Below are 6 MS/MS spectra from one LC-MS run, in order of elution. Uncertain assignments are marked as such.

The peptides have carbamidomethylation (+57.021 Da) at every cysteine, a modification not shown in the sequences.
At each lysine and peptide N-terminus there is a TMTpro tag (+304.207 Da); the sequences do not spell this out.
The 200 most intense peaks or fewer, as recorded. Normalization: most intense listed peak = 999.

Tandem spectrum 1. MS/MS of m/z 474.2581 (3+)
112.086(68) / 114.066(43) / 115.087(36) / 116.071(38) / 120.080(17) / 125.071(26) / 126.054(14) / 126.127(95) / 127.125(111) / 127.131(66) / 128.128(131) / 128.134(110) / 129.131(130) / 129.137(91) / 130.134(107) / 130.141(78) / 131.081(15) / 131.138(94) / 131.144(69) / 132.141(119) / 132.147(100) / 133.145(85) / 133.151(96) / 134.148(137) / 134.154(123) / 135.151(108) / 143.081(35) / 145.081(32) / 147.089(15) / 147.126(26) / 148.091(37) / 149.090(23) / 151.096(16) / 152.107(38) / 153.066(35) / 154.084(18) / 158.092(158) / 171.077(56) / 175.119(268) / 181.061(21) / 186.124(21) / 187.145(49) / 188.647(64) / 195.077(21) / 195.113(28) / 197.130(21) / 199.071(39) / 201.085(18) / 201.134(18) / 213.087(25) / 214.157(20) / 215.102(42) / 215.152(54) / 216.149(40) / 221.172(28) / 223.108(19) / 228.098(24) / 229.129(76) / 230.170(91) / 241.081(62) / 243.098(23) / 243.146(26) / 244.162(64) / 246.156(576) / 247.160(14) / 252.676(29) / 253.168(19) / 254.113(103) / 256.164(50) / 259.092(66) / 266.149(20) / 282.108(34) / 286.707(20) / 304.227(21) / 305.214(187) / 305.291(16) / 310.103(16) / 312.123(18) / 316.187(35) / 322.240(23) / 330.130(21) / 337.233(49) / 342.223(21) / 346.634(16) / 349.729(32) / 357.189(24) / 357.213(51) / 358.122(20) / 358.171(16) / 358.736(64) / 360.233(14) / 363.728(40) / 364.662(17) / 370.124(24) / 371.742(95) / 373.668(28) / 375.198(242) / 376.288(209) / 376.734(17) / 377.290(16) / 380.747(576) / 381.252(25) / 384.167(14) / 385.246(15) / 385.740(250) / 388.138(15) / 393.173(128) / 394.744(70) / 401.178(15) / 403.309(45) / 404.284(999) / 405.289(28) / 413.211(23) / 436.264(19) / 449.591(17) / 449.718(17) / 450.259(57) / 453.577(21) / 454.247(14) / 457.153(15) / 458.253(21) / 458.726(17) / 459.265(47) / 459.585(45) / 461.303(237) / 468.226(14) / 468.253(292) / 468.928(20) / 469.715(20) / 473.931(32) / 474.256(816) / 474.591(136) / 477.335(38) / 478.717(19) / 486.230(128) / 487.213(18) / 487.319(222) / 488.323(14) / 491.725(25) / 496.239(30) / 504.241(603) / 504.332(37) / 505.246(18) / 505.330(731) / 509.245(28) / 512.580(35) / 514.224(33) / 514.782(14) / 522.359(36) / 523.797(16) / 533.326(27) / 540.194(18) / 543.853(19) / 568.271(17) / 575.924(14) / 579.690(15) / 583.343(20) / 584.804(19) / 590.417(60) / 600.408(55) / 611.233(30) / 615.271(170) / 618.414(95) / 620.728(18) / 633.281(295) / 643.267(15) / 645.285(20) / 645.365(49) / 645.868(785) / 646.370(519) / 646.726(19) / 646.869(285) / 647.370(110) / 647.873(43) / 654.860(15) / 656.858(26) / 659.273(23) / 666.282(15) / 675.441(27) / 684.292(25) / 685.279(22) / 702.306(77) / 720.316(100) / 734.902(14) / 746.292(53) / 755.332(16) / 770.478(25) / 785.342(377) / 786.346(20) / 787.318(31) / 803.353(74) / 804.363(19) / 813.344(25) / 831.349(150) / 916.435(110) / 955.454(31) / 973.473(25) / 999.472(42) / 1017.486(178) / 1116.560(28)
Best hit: VTLT[Dehydrated]SEEEAR
Estimated confidence: possible, 50%
Other possibilities: VTLTS[Dehydrated]EEEAR, possible, 40%
Same sequence; the site is what is uncertain.
Source protein: L-lactate dehydrogenase A chain (LDHA, P00338); Residues: 306-315; Species: Homo sapiens
Marked peaks for the first candidate:
112.086: imm R-NH3
126.127: tag reporter
127.125: tag reporter
127.131: tag reporter
128.128: tag reporter
128.134: tag reporter
129.131: tag reporter
129.137: tag reporter
130.134: tag reporter
130.141: tag reporter
131.138: tag reporter
131.144: tag reporter
132.141: tag reporter
132.147: tag reporter
133.145: tag reporter
133.151: tag reporter
134.148: tag reporter
134.154: tag reporter
135.151: tag reporter
143.081: internal-T[Dehydrated]S-CO
153.066: internal-T[Dehydrated]S-H2O
158.092: y1-NH3+
171.077: internal-T[Dehydrated]S
175.119: y1+
197.130: internal-LT[Dehydrated]
201.085: internal-EA
229.129: y2-NH3+
241.081: internal-EE-H2O
246.156: y2+
247.160: y2+ M+1
259.092: internal-EE
305.214: whole tag
330.130: internal-EEA
357.189: y3-H2O+
358.171: y3-NH3+
375.198: y3+
376.288: a1+
377.290: a1+ M+1
393.173: y7-H2O++
404.284: b1+
405.289: b1+ M+1
449.718: y8-H2O++
458.726: y8++
468.253: precursor-H2O+++
474.256: precursor+++
474.591: precursor+++ M+1
477.335: a2+
486.230: y4-H2O+
487.213: y4-NH3+
487.319: b2-H2O+
488.323: b2-H2O+ M+1
504.241: y4+
505.246: y4+ M+1
505.330: b2+
509.245: y9++
590.417: a3+
600.408: b3-H2O+
615.271: y5-H2O+
618.414: b3+
633.281: y5+
702.306: y6-H2O+
720.316: y6+
770.478: b5-H2O+
785.342: y7-H2O+
786.346: y7-H2O+ M+1
803.353: y7+
804.363: y7+ M+1
916.435: y8+
999.472: y9-H2O+
1017.486: y9+

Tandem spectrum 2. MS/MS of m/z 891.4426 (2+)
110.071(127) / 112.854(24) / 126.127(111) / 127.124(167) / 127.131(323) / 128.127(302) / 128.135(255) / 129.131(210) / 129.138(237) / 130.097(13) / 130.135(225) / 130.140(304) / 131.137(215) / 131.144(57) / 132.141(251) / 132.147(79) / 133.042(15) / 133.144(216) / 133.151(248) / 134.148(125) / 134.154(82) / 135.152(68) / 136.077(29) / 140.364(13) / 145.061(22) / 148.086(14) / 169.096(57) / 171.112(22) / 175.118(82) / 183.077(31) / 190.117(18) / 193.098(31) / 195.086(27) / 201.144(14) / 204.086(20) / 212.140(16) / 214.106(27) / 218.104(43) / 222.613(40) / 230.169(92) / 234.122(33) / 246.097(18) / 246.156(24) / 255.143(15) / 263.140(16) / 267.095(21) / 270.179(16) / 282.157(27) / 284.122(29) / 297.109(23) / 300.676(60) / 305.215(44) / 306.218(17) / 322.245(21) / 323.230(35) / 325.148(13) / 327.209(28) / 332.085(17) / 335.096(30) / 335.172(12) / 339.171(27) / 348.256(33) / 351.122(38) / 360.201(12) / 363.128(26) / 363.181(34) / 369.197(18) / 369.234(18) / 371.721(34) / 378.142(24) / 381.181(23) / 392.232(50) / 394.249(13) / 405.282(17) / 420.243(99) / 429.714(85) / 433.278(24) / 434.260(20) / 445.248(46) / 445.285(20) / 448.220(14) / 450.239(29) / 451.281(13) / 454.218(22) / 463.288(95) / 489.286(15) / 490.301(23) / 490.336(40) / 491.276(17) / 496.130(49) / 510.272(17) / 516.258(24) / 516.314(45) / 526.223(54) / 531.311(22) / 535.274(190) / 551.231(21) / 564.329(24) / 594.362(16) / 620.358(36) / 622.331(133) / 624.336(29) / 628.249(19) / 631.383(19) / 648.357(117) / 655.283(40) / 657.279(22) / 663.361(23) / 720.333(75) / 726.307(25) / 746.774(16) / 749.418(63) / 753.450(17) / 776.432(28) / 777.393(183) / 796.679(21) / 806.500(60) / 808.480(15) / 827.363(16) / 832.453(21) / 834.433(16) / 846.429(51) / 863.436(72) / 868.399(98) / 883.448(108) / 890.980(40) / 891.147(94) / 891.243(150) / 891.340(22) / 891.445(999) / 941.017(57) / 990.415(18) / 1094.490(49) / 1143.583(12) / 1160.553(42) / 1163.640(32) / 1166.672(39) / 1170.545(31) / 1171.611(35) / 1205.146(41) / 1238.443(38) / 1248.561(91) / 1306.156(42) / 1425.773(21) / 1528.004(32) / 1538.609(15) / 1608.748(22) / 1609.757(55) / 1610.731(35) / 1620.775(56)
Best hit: QTPGPEMDVYQGR
Estimated confidence: confident, 99%
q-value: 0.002; Source protein: 1-phosphatidylinositol 4,5-bisphosphate phosphodiesterase delta-1 (PLCD1, P51178); Residues: 580-592; Species: Homo sapiens
Marked peaks:
126.127: tag reporter
127.124: tag reporter
127.131: tag reporter
128.127: tag reporter
128.135: tag reporter
129.131: tag reporter
129.138: tag reporter
130.135: tag reporter
130.140: tag reporter
131.137: tag reporter
131.144: tag reporter
132.141: tag reporter
132.147: tag reporter
133.144: tag reporter
133.151: tag reporter
134.148: tag reporter
134.154: tag reporter
135.152: tag reporter
136.077: imm Y
175.118: y1+
305.215: whole tag
306.218: whole tag M+1
360.201: y3+
405.282: a1+
433.278: b1+
516.314: b2-H2O+
622.331: y5+
631.383: b3+
720.333: y6-NH3+
868.399: y7+
891.445: precursor++
1094.490: y9+
1160.553: b8+
1248.561: y11+

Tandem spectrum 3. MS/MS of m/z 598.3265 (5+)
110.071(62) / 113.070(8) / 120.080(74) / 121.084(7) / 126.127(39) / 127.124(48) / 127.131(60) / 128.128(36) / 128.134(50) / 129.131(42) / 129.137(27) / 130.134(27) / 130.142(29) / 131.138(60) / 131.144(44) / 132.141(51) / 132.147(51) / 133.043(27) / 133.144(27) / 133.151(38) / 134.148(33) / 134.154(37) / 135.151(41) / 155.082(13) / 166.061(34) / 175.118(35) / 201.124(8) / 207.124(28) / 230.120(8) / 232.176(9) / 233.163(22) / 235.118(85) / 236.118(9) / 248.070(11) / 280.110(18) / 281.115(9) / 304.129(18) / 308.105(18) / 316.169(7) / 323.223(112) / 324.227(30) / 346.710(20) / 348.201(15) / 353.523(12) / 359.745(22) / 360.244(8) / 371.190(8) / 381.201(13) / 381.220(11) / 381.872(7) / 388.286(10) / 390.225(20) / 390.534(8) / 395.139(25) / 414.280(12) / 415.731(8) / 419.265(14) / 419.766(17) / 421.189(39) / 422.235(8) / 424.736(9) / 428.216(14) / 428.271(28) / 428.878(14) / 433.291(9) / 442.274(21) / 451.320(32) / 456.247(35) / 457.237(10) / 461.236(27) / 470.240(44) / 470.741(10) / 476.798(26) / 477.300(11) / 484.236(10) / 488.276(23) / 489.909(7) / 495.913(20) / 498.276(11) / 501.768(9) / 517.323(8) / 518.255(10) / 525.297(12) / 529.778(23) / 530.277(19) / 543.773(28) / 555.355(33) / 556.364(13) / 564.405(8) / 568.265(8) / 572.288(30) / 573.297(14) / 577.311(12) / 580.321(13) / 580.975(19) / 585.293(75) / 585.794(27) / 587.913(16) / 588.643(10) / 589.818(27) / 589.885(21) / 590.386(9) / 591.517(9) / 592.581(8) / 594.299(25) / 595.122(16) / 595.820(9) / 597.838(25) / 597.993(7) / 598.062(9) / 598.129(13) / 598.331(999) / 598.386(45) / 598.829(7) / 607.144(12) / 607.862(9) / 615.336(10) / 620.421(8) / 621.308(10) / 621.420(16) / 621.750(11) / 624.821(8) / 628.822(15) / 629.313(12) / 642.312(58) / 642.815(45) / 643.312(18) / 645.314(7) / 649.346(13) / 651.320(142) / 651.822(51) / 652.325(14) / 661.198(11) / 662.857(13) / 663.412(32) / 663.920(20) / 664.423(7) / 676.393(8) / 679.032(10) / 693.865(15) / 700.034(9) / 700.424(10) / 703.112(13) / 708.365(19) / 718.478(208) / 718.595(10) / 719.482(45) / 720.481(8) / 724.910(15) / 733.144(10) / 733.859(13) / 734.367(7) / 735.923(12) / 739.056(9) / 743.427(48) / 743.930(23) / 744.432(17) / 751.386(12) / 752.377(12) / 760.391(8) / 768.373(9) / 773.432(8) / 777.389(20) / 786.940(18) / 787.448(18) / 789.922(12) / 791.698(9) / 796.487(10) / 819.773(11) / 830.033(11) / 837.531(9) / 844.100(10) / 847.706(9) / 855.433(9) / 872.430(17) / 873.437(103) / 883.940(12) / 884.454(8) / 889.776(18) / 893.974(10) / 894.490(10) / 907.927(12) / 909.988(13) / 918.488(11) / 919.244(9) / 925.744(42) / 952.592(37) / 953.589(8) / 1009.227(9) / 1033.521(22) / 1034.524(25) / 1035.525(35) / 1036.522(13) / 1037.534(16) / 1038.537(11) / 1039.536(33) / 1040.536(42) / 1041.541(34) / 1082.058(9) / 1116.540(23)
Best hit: HIHSCFTNISCFLLPHPGLK picked at isotope +1
Estimated confidence: confident, 99%
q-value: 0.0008; Source protein: Atlastin-1 (ATL1, Q8WXF7); Residues: 256-275; Species: Homo sapiens
Marked peaks:
110.071: imm H
120.080: imm F
121.084: imm F M+1
126.127: tag reporter
127.124: tag reporter
127.131: tag reporter
128.128: tag reporter
128.134: tag reporter
129.131: tag reporter
129.137: tag reporter
130.134: tag reporter
130.142: tag reporter
131.138: tag reporter
131.144: tag reporter
132.141: tag reporter
132.147: tag reporter
133.043: imm C(cam)
133.144: tag reporter
133.151: tag reporter
134.148: tag reporter
134.154: tag reporter
135.151: tag reporter
155.082: internal-PG
201.124: internal-IS
207.124: internal-PH-CO
235.118: internal-PH
248.070: internal-SC
280.110: internal-CF-CO
308.105: internal-CF
324.227: internal-LLP
346.710: b3++
348.201: internal-LPH
359.745: y4++
360.244: y4++ M+1
381.220: b4-H2O++
390.225: b4++
395.139: internal-SCF
414.280: a1+
419.766: y5-NH3++
421.189: internal-CFL
428.271: y5++
442.274: b1+
451.320: y1+
461.236: b5-H2O++
470.240: b5++
470.741: b5++ M+1
476.798: y6++
477.300: y6++ M+1
543.773: b6++
555.355: b2+
556.364: b2+ M+1
564.405: y2+
585.293: b7-H2O++
585.794: b7-H2O++ M+1
589.885: y8++
590.386: y8++ M+1
594.299: b7++
598.129: precursor^5
598.331: precursor^5 M+1
621.420: y3+
642.312: b8-H2O++
642.815: b8-H2O++ M+1
643.312: b8-H2O++ M+2
651.320: b8++
651.822: b8++ M+1
652.325: b8++ M+2
663.412: y9++
663.920: y9++ M+1
664.423: y9++ M+2
718.478: y4+
719.482: y4+ M+1
720.481: y4+ M+2
743.427: y10++
743.930: y10++ M+1
744.432: y10++ M+2
751.386: b10++
786.940: y11++
787.448: y11++ M+1
952.592: y6+
953.589: y6+ M+1

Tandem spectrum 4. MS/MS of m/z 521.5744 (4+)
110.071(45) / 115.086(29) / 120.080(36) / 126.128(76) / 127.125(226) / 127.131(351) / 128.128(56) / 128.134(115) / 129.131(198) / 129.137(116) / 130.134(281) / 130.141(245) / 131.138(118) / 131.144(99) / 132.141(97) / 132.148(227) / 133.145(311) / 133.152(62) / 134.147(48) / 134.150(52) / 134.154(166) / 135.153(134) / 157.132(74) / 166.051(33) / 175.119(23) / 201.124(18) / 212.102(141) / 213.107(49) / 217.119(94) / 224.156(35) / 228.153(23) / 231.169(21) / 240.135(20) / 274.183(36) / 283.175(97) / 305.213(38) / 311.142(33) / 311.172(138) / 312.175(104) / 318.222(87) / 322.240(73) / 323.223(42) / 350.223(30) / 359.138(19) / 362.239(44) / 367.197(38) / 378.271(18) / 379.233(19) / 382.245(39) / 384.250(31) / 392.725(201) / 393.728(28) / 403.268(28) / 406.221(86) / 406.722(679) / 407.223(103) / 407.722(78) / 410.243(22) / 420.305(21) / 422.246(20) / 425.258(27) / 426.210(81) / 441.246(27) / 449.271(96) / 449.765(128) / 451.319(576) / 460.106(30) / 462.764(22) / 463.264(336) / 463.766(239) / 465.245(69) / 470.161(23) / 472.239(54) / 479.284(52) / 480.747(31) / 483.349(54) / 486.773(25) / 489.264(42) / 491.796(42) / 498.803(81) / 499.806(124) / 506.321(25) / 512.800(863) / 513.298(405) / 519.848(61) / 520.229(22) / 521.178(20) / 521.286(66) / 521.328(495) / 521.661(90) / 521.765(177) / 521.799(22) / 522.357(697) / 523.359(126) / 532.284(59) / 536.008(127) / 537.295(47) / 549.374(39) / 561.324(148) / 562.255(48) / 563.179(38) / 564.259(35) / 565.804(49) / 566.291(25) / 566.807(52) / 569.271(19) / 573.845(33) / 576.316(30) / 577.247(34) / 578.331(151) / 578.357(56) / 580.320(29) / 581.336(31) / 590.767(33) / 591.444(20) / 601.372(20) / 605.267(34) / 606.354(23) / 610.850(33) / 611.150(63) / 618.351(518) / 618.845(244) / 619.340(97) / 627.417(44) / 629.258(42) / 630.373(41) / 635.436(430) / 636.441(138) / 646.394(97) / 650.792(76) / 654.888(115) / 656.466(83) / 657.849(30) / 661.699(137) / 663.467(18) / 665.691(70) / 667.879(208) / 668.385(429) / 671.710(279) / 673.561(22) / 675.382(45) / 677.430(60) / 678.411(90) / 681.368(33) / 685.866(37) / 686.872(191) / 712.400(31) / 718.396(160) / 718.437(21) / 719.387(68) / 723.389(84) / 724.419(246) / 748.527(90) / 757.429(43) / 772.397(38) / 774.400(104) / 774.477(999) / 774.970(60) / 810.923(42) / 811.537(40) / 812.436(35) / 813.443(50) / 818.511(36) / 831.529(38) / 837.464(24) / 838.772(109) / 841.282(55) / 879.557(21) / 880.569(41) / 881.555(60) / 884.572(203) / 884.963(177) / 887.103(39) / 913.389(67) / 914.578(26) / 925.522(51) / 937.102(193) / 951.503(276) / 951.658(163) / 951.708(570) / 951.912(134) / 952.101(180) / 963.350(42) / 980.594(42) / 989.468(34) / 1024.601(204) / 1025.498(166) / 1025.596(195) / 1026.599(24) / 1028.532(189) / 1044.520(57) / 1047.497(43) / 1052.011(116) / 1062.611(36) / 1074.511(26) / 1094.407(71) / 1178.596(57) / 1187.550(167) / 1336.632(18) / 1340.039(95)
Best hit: CLPHIVPNVLLAK picked at isotope +1
Estimated confidence: confident, 99%
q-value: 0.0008; Source protein: RAB11-binding protein RELCH (RELCH, Q9P260); Residues: 526-538; Species: Homo sapiens
Marked peaks:
110.071: imm H
126.128: tag reporter
127.125: tag reporter
127.131: tag reporter
128.128: tag reporter
128.134: tag reporter
129.131: tag reporter
129.137: tag reporter
130.134: tag reporter
130.141: tag reporter
131.138: tag reporter
131.144: tag reporter
132.141: tag reporter
132.148: tag reporter
133.145: tag reporter
133.152: tag reporter
134.147: tag reporter
134.150: tag reporter
134.154: tag reporter
135.153: tag reporter
305.213: whole tag
311.172: internal-VPN
318.222: y3++
406.722: b4++
407.223: b4++ M+1
407.722: b4++ M+2
451.319: y1+
463.264: b5++
463.766: b5++ M+1
465.245: b1+
512.800: b6++
513.298: b6++ M+1
561.324: b7++
578.331: b2+
618.351: b8++
627.417: y9-NH3++
635.436: y3+
636.441: y3+ M+1
667.879: b9++
668.385: b9++ M+1
675.382: b3+
724.419: b10++
748.527: y4+
812.436: b4+
813.443: b4+ M+1
925.522: b5+
1024.601: b6+
1025.596: b6+ M+1
1026.599: b6+ M+2

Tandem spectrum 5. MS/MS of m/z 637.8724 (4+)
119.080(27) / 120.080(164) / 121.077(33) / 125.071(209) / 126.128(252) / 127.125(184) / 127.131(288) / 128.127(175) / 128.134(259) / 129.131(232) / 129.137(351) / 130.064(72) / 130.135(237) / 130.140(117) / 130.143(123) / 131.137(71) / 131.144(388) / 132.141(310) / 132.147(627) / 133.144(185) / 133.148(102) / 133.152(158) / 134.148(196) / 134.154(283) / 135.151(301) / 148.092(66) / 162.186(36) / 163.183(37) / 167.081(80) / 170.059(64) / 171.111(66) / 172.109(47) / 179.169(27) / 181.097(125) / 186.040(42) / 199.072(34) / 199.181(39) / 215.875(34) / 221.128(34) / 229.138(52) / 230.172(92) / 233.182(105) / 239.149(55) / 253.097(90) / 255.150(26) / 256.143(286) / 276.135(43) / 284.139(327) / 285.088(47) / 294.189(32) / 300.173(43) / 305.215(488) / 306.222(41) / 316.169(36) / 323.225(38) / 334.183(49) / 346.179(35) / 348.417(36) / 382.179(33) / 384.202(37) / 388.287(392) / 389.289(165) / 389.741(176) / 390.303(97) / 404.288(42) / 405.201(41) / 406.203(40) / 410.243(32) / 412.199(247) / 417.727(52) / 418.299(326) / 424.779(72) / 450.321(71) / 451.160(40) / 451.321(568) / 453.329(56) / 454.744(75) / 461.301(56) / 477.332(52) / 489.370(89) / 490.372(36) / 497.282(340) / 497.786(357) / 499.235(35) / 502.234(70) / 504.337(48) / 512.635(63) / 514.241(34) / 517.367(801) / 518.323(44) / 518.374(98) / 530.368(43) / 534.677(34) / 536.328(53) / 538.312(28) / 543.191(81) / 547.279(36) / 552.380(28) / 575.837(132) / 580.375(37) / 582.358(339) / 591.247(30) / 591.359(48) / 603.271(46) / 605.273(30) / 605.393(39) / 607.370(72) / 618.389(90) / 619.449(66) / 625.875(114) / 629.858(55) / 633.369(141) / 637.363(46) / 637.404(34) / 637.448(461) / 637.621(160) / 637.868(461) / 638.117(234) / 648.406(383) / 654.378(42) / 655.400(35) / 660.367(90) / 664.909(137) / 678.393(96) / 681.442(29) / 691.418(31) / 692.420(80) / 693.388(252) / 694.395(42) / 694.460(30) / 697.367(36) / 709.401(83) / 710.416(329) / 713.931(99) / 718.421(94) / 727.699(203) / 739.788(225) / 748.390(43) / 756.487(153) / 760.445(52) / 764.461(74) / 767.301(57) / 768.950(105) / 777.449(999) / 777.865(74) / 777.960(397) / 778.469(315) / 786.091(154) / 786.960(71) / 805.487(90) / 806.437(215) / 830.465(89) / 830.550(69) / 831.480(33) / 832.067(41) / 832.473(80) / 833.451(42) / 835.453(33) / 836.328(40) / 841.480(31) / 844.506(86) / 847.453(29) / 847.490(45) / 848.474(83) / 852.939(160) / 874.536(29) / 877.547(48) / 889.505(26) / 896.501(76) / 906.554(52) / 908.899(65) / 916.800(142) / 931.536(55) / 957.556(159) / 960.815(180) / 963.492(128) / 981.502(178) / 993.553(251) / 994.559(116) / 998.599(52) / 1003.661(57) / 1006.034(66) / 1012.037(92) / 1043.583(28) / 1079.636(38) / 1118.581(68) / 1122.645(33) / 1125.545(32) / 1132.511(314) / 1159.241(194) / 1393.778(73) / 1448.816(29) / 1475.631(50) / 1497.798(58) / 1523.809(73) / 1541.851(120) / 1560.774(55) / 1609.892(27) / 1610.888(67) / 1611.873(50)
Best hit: LVMEPTFKPWQMK picked at isotope +1
Estimated confidence: confident, 99%
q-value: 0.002; Source protein: Presequence protease, mitochondrial (PITRM1, Q5JRX3); Residues: 842-854; Species: Homo sapiens
Marked peaks:
120.080: imm F
126.128: tag reporter
127.125: tag reporter
127.131: tag reporter
128.127: tag reporter
128.134: tag reporter
129.131: tag reporter
129.137: tag reporter
130.135: tag reporter
130.140: tag reporter
130.143: tag reporter
131.137: tag reporter
131.144: tag reporter
132.141: tag reporter
132.147: tag reporter
133.144: tag reporter
133.148: tag reporter
133.152: tag reporter
134.148: tag reporter
134.154: tag reporter
135.151: tag reporter
305.215: whole tag
346.179: internal-PTF
390.303: a1+
412.199: internal-PWQ
418.299: b1+
451.321: y1+
489.370: a2+
490.372: a2+ M+1
497.282: y5++
497.786: y5++ M+1
517.367: b2+
518.374: b2+ M+1
582.358: y2+
633.369: precursor-NH3++++
637.621: precursor++++
637.868: precursor++++ M+1
638.117: precursor++++ M+2
648.406: b3+
693.388: y3-NH3+
694.395: y3-NH3+ M+1
710.416: y3+
768.950: b8-H2O++
777.449: b4+
777.960: b8++
778.469: b8++ M+1
786.960: y7++
844.506: internal-KPWQ
896.501: y4+
957.556: b6-H2O+
993.553: y5+
994.559: y5+ M+1

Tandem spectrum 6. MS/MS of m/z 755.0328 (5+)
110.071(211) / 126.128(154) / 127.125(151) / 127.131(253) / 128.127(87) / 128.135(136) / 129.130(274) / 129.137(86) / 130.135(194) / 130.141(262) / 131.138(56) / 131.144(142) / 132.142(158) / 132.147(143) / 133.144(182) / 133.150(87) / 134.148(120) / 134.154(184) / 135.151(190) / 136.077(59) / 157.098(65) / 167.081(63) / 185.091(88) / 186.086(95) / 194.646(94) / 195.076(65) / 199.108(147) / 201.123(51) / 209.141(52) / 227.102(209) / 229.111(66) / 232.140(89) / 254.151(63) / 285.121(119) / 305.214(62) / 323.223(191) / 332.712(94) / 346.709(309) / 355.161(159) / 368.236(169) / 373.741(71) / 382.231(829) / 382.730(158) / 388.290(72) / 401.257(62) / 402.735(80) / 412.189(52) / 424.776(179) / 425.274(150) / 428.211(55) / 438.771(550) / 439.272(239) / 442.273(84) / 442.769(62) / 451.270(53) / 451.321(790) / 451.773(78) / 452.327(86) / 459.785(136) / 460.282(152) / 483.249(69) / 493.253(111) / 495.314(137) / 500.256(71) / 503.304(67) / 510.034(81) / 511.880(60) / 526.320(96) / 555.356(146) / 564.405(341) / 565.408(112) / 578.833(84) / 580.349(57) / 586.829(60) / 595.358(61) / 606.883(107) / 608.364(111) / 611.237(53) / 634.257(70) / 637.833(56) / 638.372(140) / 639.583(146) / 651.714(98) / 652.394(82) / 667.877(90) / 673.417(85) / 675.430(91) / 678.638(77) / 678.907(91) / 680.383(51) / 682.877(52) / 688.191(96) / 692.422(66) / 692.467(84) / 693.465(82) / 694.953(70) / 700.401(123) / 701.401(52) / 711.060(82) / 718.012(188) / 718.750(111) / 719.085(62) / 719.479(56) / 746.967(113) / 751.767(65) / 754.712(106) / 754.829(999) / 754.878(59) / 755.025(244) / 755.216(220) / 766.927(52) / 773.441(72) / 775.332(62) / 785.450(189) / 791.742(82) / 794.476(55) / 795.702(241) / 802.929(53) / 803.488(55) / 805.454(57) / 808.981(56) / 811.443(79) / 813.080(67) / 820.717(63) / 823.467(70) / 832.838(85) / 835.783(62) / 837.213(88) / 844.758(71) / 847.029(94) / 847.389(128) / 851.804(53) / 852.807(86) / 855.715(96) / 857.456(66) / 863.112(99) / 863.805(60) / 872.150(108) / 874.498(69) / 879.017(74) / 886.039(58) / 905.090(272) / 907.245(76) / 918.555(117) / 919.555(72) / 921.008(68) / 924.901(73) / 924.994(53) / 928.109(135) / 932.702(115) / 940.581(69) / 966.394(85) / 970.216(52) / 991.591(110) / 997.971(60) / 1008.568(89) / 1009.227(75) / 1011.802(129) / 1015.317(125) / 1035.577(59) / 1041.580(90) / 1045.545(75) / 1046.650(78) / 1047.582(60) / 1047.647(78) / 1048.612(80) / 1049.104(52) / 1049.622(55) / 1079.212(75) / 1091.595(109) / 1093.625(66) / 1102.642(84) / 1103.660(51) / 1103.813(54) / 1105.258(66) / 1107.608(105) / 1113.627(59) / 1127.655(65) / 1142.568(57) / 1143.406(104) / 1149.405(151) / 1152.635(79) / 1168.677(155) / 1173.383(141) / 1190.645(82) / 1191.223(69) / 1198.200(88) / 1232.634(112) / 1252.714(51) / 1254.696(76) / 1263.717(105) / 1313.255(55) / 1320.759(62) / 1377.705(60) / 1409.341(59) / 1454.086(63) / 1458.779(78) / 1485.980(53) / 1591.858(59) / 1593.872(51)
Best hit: HLHAILGPMLLNRPLDGVTN[Deamidated]SLPSPEQLK picked at isotope +1
Estimated confidence: possible, 40%
Other possibilities: HLHAILGPMLLN[Deamidated]RPLDGVTNSLPSPEQLK picked at isotope +1, unlikely, 35%; HLHAILGPMLLNRPLDGVTNSLPSPEQLK picked at isotope +2, unlikely, 10%
A deamidated peptide is hard to tell from a heavier isotope of the unmodified one.
Source protein: 1-phosphatidylinositol 4,5-bisphosphate phosphodiesterase delta-1 (PLCD1, P51178); Residues: 404-432; Species: Homo sapiens
Marked peaks for the first candidate:
110.071: imm H
126.128: tag reporter
127.125: tag reporter
127.131: tag reporter
128.127: tag reporter
128.135: tag reporter
129.130: tag reporter
129.137: tag reporter
130.135: tag reporter
130.141: tag reporter
131.138: tag reporter
131.144: tag reporter
132.142: tag reporter
132.147: tag reporter
133.144: tag reporter
133.150: tag reporter
134.148: tag reporter
134.154: tag reporter
135.151: tag reporter
305.214: whole tag
346.709: b3++
355.161: internal-PEQ
382.231: b4++
382.730: b4++ M+1
438.771: b5++
439.272: b5++ M+1
442.273: b1+
451.270: y5-NH3++
451.321: y1+
451.773: y5-NH3++ M+1
452.327: y1+ M+1
459.785: y5++
495.314: b6++
503.304: y6++
555.356: b2+
564.405: y2+
565.408: y2+ M+1
608.364: y8++
675.430: y3-NH3+
692.422: b3+
692.467: y3+
693.465: y3+ M+1
700.401: y10-H2O++
754.829: precursor^5
755.025: precursor^5 M+1
803.488: y4-H2O+
823.467: b20+++
886.039: b13++
918.555: y5+
919.555: y5+ M+1
1046.650: b7+
1047.647: b7+ M+1
1048.612: b16++
1102.642: y7+
1168.677: b19-NH3++

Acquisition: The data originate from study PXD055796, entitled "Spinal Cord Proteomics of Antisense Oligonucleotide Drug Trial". Taxon: Homo sapiens. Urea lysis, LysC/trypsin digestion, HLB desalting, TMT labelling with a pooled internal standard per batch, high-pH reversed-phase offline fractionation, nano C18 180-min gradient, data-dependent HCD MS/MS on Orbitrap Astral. Experimental condition: run type: fraction series; material: spinal cord tissue; extract: high-pH reversed-phase peptide fraction; fraction: 49. Peptides were generated by digestion with trypsin. The instrument was Orbitrap Astral, and the fragmentation method was HCD.